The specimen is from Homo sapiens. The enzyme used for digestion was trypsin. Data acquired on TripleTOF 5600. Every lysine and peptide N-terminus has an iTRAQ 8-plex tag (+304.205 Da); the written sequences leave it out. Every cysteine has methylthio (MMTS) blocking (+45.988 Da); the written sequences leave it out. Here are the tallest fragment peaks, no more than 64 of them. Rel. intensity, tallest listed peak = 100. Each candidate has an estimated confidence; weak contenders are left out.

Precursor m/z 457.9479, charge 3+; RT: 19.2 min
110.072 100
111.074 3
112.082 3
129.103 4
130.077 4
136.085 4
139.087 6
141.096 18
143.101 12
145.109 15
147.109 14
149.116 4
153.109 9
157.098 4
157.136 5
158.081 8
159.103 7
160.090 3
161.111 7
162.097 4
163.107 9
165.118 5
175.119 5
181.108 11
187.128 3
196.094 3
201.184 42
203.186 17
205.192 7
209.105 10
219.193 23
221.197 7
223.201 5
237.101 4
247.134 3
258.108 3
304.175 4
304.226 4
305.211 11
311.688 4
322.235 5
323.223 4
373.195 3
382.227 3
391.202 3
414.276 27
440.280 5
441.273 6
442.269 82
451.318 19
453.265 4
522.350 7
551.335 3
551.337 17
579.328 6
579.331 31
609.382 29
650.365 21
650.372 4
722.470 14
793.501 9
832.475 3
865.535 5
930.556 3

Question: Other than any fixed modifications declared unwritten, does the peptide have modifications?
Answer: No modification to report.

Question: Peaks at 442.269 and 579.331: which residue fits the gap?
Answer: Observed difference: 137.062. Matching residue: histidine (H). Residue mass: 137.059.

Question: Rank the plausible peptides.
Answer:
  HHAISAK, 0.99

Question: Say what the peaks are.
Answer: 451.318 (y1 +K) | 522.350 (y2 +A) | 609.382 (y3 +S) | 722.470 (y4 +I) | 793.501 (y5 +A) | 930.556 (y6 +H) | 442.269 (b1 +H) | 579.331 (b2 +H) | 650.365 (b3 +A) | 382.227 (b4²⁺ +I) | 832.475 (b5-H2O) | 414.276 (a1) | 551.335 (a2) | 110.072 (imm(H)) | 305.211 (tag ion)

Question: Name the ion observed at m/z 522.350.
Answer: Peak m/z 522.350 -> y2: the last 2 residues (AK), charge 1+.